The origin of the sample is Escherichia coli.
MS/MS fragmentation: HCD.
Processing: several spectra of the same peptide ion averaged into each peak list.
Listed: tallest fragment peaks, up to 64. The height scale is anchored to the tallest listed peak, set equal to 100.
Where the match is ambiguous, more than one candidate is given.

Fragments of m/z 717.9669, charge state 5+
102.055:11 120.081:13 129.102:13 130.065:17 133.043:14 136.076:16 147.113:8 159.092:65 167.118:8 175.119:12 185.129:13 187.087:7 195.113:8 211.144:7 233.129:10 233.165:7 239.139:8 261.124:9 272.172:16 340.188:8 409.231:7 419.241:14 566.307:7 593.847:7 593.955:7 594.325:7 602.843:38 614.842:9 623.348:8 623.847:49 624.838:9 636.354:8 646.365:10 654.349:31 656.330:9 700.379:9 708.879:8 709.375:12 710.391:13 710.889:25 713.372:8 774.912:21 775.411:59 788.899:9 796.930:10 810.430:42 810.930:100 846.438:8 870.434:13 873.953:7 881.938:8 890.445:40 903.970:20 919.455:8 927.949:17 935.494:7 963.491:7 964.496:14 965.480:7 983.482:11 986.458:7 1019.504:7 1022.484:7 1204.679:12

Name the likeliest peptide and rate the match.
NRVPEIRPVMDLEAWC[+57.0215]AEQDEGLKLNLHPR
Certainty: secure, 99%

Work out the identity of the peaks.
810.930	b14^2+
159.092	W immonium
775.411	b13^2+
810.430	y14^2+
890.445	y15^2+
654.349	b11^2+
710.889	b12^2+
774.912	y13^2+
903.970	b15^2+
272.172	y2
133.043	C(cam) immonium
710.391	y12^2+
175.119	y1
983.482	y16^2+
102.055	E immonium
646.365	y11^2+
656.330	b16^3+
636.354	y5
340.188	int(PEI)
881.938	y15-NH3^2+
1019.504	b17^2+
409.231	y3

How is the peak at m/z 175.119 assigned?
m/z 175.119 = y1; the last residue (R), charge 1+.

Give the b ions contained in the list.
b11, b12, b13, b14, b15, b16 and b17.

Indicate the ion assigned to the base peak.
The ion b14^2+ accounts for m/z 810.930: the first 14 residues (NRVPEIRPVMDLEA), charge 2+.